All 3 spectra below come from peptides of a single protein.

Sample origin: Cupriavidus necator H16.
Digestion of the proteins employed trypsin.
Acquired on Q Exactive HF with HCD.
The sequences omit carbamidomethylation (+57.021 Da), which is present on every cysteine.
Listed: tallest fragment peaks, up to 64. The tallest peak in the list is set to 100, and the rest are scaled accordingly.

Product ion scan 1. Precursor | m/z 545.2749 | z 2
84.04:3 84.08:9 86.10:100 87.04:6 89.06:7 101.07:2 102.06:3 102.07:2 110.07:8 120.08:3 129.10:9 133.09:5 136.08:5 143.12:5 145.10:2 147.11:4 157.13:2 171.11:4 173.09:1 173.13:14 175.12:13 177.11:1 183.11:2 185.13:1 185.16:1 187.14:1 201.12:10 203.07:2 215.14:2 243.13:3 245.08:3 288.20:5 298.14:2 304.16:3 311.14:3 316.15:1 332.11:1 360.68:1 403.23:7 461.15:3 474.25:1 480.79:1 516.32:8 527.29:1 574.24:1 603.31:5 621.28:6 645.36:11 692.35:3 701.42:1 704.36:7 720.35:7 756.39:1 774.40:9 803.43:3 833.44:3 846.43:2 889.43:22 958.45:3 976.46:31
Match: ISDEEIVER, firm
Annotation: 86.10 Imm-L/I; 976.46 y8; 889.43 y7; 173.13 a2; 175.12 y1; 645.36 y5; 201.12 b2; 774.40 y6; 516.32 y4; 403.23 y3; 304.16 y2; 102.06 Imm-E; 958.45 y8-H2O; 461.15 internal-SDEE; 245.08 internal-DE; 84.04 Imm-E-H2O; 243.13 internal-EI; 215.14 internal-EI-CO; 298.14 b3-H2O; 183.11 b2-H2O; 203.07 internal-SD; 332.11 internal-SDE; 316.15 b3; 756.39 y6-H2O; 574.24 b5

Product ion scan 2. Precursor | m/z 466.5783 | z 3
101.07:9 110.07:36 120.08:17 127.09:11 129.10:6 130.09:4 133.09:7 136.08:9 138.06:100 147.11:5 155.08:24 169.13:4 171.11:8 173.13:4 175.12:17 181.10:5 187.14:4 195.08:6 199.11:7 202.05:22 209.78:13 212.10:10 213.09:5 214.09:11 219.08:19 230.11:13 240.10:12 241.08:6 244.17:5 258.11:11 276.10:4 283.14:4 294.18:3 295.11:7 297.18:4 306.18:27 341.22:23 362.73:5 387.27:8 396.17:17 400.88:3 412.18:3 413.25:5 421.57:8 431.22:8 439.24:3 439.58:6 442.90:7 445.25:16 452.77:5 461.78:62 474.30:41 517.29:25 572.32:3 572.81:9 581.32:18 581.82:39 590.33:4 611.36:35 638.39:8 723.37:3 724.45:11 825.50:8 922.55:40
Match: AM(ox)QEPTLHSVIR, firm
Annotation: 461.78 y8²⁺; 474.30 y4; 922.55 y8; 581.82 y10-NH3²⁺; 110.07 Imm-H; 611.36 y5; 306.18 y5²⁺; 517.29 y9-H2O²⁺; 155.08 b2-CH4SO; 219.08 b2; 581.32 y10-H2O²⁺; 175.12 y1; 445.25 p-CH4SO³⁺; 230.11 internal-QE-CO; 240.10 internal-QE-H2O; 258.11 internal-QE; 724.45 y6; 101.07 Imm-Q; 387.27 y3; 825.50 y7; 171.11 internal-PT-CO; 442.90 y11³⁺; 199.11 internal-PT; 181.10 internal-PT-H2O; 362.73 y6²⁺; 413.25 y7²⁺; 452.77 y8-H2O²⁺; 297.18 y5-H2O²⁺; 276.10 internal-M(ox)Q; 590.33 y10²⁺; 283.14 b3-CH4SO; 723.37 b7-CH4SO; 412.18 b4-CH4SO

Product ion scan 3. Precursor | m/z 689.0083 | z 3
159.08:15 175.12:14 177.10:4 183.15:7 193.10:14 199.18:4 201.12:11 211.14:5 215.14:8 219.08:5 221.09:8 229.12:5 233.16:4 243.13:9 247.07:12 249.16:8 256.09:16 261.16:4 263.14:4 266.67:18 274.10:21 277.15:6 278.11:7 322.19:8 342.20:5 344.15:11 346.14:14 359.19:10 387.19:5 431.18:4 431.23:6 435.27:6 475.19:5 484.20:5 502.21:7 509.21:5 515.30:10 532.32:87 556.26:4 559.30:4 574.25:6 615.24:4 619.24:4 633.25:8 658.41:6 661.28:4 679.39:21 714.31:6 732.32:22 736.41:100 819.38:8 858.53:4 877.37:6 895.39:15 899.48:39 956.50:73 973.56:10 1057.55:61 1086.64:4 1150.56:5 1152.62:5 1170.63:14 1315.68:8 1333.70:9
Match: ASDIDMVYLTGYGFPLFR, firm
Annotation: 736.41 y6; 532.32 y4; 956.50 y8; 1057.55 y9; 899.48 y7; 732.32 b7; 679.39 y5; 274.10 b3; 266.67 y4²⁺; 256.09 b3-H2O; 159.08 b2; 895.39 b8; 193.10 internal-GY-CO; 175.12 y1; 346.14 internal-DMV; 1170.63 y10; 247.07 internal-DM; 344.15 internal-DID; 201.12 internal-DI-CO; 515.30 y4-NH3; 359.19 a4; 1333.70 y11; 249.16 internal-YL-CO; 1315.68 y11-H2O; 633.25 b6; 215.14 internal-LT; 322.19 y2; 221.09 internal-GY; 502.21 b5; 278.11 internal-GYG; 183.15 internal-PL-CO; 714.31 b7-H2O; 277.15 internal-YL; 435.27 y3; 877.37 b8-H2O; 219.08 internal-DM-CO; 484.20 b5-H2O; 229.12 internal-DI; 475.19 internal-DIDM; 1152.62 y10-H2O; 211.14 internal-PL; 387.19 b4; 509.21 internal-DMVY; 431.18 internal-SDID; 615.24 b6-H2O; 261.16 internal-LF; 263.14 internal-VY; 233.16 internal-LF-CO

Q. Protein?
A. 3-hydroxyacyl-CoA dehydrogenase (H16_A1526, Q0KBG3).

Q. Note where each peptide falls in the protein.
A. AMQEPTLHSVIR (71-82), ISDEEIVER (598-606), ASDIDMVYLTGYGFPLFR (627-644).

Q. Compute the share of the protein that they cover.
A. Coverage by residue: 39 of 693 (6%).